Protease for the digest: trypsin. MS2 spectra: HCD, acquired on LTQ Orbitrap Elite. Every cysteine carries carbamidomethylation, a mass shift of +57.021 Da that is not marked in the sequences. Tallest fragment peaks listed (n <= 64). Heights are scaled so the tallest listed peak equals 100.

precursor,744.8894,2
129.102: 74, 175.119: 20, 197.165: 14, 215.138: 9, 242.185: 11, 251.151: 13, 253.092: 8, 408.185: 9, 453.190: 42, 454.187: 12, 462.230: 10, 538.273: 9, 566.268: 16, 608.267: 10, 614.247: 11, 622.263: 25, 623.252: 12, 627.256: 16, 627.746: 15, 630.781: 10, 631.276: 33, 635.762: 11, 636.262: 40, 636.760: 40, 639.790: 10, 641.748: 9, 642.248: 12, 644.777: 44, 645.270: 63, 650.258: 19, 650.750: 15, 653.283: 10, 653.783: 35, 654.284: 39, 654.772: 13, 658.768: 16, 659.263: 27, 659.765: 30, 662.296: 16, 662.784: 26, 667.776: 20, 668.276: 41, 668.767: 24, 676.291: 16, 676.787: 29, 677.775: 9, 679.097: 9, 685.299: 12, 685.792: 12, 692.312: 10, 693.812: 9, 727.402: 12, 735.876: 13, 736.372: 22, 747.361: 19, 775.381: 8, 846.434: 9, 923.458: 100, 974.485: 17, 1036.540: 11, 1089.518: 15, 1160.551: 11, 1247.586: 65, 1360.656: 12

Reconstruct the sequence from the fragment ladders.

Neutral precursor mass: 1487.764 Da, from m/z 744.8894 at charge 2+.

Series: y; read from: C-terminus; start: water plus a proton (19.018):
y1 175.119: +156.101 = R
y ion 747.361: +572.242 = a gap, left open
y ion 846.434: +99.073 = V
y ion 974.485: +128.051 = Q
y ion 1089.518: +115.033 = D
y ion 1160.551: +71.033 = A
y ion 1247.586: +87.035 = S
y ion 1360.656: +113.070 = L/I
Final y -> MH+: 128.12 = K

Sequence with mass gaps: KLSADQV(572.242 Da)R. I and L are not distinguished.

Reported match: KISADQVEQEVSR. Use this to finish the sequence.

572.242: EQEVS, 572.244 by calculation
The peptide's calculated mass is 1487.758 Da.

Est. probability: 99%
Assigned peaks: 175.119 (y1), 242.185 (b2), 735.876 (parent-18(2+)), 736.372 (parent-17(2+)), 747.361 (y6), 846.434 (y7), 974.485 (y8), 1089.518 (y9), 1160.551 (y10), 1247.586 (y11), 1360.656 (y12)